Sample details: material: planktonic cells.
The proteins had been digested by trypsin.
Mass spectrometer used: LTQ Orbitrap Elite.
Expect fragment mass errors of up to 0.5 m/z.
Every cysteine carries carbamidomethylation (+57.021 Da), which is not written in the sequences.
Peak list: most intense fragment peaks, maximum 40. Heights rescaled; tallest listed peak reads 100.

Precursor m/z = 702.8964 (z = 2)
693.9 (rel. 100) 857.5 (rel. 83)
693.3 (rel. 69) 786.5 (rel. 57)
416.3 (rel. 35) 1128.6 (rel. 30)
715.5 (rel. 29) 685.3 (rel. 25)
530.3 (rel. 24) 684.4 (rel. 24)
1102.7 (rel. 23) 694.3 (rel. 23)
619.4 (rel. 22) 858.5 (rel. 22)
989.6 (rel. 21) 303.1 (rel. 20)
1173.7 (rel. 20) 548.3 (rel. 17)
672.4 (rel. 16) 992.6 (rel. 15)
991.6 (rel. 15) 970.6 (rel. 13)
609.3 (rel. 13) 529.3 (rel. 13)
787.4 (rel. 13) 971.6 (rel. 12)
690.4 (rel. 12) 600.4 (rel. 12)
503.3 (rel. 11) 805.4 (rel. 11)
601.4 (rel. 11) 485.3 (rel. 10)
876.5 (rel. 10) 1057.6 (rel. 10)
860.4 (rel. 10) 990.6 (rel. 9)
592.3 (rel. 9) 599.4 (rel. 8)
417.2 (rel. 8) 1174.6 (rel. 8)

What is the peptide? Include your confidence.
LYASLAADAILAGR (prob. 0.99)

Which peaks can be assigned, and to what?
{"303.1": "y3+", "416.3": "y4+", "529.3": "y5+ or y11++", "530.3": "b5-H2O+", "548.3": "b5+", "600.4": "y6+", "619.4": "b6+", "672.4": "b7-H2O+", "690.4": "b7+", "693.9": "prec-H2O++", "715.5": "y7+", "786.5": "y8+", "805.4": "b8+", "857.5": "y9+", "858.5": "y9+ isotope", "876.5": "b9+", "970.6": "y10+", "989.6": "b10+", "990.6": "b10+ isotope", "1057.6": "y11+", "1102.7": "b11+", "1128.6": "y12+", "1173.7": "b12+", "1174.6": "b12+ isotope"}

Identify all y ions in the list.
y3, y4, y6, y7, y8, y9, y10, y11 and y12.

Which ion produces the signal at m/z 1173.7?
Ion: b12+. m/z: 1173.7. Corresponds to the first 12 residues (LYASLAADAILA), charge 1+.

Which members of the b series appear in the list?
b5, b6, b7, b8, b9, b10, b11 and b12.